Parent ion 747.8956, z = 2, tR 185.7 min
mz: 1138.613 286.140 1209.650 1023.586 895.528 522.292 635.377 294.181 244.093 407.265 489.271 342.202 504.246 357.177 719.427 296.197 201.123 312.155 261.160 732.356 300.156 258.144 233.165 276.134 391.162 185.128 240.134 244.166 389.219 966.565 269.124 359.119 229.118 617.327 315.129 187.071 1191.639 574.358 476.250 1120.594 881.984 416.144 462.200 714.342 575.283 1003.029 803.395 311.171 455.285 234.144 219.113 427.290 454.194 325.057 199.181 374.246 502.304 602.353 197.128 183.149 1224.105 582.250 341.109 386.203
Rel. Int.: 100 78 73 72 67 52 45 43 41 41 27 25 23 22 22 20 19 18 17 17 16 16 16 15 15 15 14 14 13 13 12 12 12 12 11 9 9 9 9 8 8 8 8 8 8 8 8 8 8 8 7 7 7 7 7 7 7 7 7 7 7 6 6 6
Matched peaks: 1138.613 [y10], 286.140 [b3], 1209.650 [y11], 1023.586 [y9], 895.528 [y7], 522.292 [y4], 635.377 [y5], 294.181 [y2], 244.093 [int ADG], 407.265 [y3], 489.271 [int FLLD], 342.202 [int LLD], 357.177 [b4], 201.123 [int DI-CO], 261.160 [int FL], 300.156 [int DIA], 258.144 [a3], 233.165 [int FL-CO], 276.134 [int GAF], 391.162 [int DGAF], 185.128 [int IA], 389.219 [int GAFL], 966.565 [y8], 229.118 [int DI], 315.129 [int ADGA], 187.071 [int AD], 1191.639 [y11-H2O], 1120.594 [y10-H2O], 455.285 [int LLDL], 219.113 [int AF], 454.194 [b5-H2O], 374.246 [int FLL], 582.250 [b7-H2O]
Candidate: GDIADGAFLLDLFK
Match probability: 99%
Competing matches: none
Modifications: none
Monoisotopic mass: 1493.7766 Da
Precursor mass error: +0.0 ppm
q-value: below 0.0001
From protein: dTDP-glucose 4,6-dehydratase (rfbB, Q8KFL8)
Residues: 58-71
Observed mass: 1493.777 Da
Residues the ladder does not order: G1-I3, F8-L9, F13-K14

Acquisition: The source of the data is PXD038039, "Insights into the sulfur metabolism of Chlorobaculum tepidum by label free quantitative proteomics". The biological source of the sample is Chlorobaculum tepidum TLS. Recorded for this sample: material: whole cell lysate; time: 40 hours post incubation. Enzymatic digestion was performed using trypsin. Peptides were fragmented with HCD.